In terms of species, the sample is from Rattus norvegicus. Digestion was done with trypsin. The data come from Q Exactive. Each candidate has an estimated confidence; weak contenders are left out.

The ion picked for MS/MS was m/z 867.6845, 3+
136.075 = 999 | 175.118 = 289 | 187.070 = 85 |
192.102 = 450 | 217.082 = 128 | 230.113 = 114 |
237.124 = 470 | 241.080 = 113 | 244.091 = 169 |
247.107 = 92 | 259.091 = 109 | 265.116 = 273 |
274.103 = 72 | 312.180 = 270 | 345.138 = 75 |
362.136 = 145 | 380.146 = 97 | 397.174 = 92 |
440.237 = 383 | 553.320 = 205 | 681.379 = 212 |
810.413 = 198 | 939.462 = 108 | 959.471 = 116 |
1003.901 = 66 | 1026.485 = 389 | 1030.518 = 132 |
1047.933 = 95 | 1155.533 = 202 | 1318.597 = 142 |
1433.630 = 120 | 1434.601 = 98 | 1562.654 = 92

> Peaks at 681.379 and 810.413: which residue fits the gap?
Observed difference: 129.034. Matching residue: glutamate (E). Residue mass: 129.043.

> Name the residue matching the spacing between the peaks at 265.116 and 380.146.
Delta = 115.030; match: aspartate (D) (residue mass 115.027).

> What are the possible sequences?
YTDQSGEEEEDYESEEQIQHR
Confidence: 0.99

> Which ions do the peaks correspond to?
Y immonium = 136.075; y1 = 175.118; internal GE = 187.070; internal TD = 217.082; a2 = 237.124; internal EE-H2O = 241.080; internal DQ = 244.091; b2-H2O = 247.107; internal EE = 259.091; b2 = 265.116; internal SGE = 274.103; y2 = 312.180; internal TDQ = 345.138; b3-H2O = 362.136; b3 = 380.146; y3 = 440.237; y4 = 553.320; y5 = 681.379; y6 = 810.413; y7 = 939.462; y16 2+ = 1003.901; y8 = 1026.485; y9 = 1155.533; y10 = 1318.597; y11 = 1433.630; y12 = 1562.654